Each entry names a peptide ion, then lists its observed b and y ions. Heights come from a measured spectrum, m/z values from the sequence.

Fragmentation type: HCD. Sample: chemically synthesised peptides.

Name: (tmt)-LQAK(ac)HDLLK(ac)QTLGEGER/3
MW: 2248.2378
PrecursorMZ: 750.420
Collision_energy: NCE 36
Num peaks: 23
175.12 8 y1
343.25 2 b1
361.18 7 y3
425.26 8 b5^2+
471.31 7 b2
482.77 100 b6^2+
539.32 23 b7^2+
542.35 8 b3
547.25 10 y5
595.86 7 b8^2+
660.33 9 y6
680.91 6 b9^2+
712.46 25 b4
744.94 4 b10^2+
761.38 16 y7
889.44 18 y8
964.54 6 b6
1059.54 21 y9
1077.63 3 b7
1172.63 11 y10
1190.71 3 b8
1285.71 5 y11
1400.74 3 y12

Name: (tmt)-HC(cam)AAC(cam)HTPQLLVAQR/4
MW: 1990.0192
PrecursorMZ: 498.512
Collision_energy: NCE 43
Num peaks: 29
175.12 71 y1
184.12 11 b1^2+
264.13 24 b2^2+
299.65 18 b3^2+
303.18 16 y2
322.81 5 b6^3+
335.17 11 b4^2+
356.50 7 b7^3+
367.23 44 b1
374.21 73 y3
388.23 2 y10^3+
388.85 4 b8^3+
415.19 11 b5^2+
473.28 100 y4
483.72 29 b6^2+
513.31 16 y9^2+
527.26 11 b2
534.24 36 b7^2+
582.77 9 b8^2+
586.37 35 y5
598.30 13 b3
646.79 11 b9^2+
669.33 22 b4
699.45 13 y6
827.51 4 y7
829.36 25 b5
924.56 5 y8
966.42 5 b6
1067.47 4 b7

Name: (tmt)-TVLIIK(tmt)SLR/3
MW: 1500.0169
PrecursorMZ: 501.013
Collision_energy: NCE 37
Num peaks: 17
175.12 100 y1
288.20 10 y2
331.22 20 b1
430.29 50 b2
479.83 20 y6^2+
536.38 30 y7^2+
543.37 100 b3
563.90 60 b6^2+
585.91 30 y8^2+
607.42 80 b7^2+
656.45 60 b4
663.96 60 b8^2+
732.49 10 y4
769.54 10 b5
845.58 20 y5
958.66 20 y6
1071.75 10 y7

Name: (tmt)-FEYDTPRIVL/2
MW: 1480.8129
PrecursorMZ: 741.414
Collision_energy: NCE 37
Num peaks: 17
132.10 2 y1
231.17 10 y2
377.24 24 b1
500.36 3 y4
506.28 30 b2
569.79 40 b7^2+
597.41 22 y5
626.33 11 b8^2+
669.34 10 b3
675.87 11 b9^2+
698.46 83 y6
784.37 100 b4
813.48 5 y7
885.42 34 b5
976.55 14 y8
982.47 2 b6
1105.59 12 y9

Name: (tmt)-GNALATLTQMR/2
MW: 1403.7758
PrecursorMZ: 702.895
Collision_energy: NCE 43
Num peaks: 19
175.12 92 y1
287.19 31 b1
306.16 18 y2
401.23 64 b2
434.22 14 y3
472.27 100 b3
535.27 16 y4
585.36 92 b4
648.35 10 y5
656.39 93 b5
749.40 13 y6
757.44 65 b6
820.43 19 y7
870.52 16 b7
933.52 14 y8
971.57 10 b8
1004.56 11 y9
1099.63 3 b9
1118.60 7 y10